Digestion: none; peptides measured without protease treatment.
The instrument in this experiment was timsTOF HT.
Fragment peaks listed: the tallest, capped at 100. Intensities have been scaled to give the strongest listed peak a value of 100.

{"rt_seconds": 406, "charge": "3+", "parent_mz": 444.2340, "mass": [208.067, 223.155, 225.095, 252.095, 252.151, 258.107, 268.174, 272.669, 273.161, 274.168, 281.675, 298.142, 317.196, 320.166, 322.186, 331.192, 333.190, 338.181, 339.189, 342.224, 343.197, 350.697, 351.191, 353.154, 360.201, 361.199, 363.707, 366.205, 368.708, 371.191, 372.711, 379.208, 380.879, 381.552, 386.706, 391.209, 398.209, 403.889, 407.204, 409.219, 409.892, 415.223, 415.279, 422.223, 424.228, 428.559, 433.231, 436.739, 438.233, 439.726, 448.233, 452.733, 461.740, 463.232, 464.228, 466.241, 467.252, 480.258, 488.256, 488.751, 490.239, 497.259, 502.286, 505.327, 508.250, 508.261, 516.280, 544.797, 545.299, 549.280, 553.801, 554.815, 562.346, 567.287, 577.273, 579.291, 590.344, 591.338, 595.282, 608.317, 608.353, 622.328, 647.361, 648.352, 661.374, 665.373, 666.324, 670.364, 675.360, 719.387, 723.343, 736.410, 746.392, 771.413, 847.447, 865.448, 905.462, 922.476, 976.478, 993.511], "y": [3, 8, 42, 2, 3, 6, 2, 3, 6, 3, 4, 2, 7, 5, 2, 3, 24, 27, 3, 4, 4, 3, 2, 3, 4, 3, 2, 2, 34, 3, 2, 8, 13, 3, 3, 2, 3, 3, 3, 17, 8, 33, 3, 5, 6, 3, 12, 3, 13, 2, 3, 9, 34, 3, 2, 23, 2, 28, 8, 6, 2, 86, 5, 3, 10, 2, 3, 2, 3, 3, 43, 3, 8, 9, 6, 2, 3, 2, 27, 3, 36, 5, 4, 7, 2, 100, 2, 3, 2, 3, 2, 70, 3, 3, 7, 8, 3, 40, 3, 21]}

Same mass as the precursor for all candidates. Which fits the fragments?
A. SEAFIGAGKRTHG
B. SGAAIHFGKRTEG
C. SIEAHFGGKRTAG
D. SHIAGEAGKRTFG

Final answer: D, SHIAGEAGKRTFG. Ion matches (b and y): 2 for A, 3 for B, 1 for C and 22 for D.

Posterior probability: 95%
Fragment assignments:
b2 225.095
AGE internal 258.107
b6++ 298.142
HIA internal 322.186
y6++ 333.190
b3 338.181
GKR internal 342.224
y7++ 368.708
IAGE internal 371.191
HIAG internal 379.208
b4-H2O 391.209
b4 409.219
y12+++ 415.223
y8-H2O++ 424.228
y8++ 433.231
precursor-H2O+++ 438.233
b5-H2O 448.233
y9-H2O++ 452.733
y9++ 461.740
y4-NH3 463.232
b5 466.241
y4 480.258
y10-H2O++ 488.256
y10-NH3++ 488.751
y10++ 497.259
y11-H2O++ 544.797
y11-H2O++ M+1 545.299
y11++ 553.801
a6 567.287
b6-H2O 577.273
y5-H2O 590.344
b6 595.282
y5 608.353
y12++ 622.328
y6-H2O 647.361
y6-NH3 648.352
y6 665.373
b7 666.324
y7-NH3 719.387
b8 723.343
y7 736.410
y8-H2O 847.447
y8 865.448
y9 922.476
y10-NH3 976.478
y10 993.511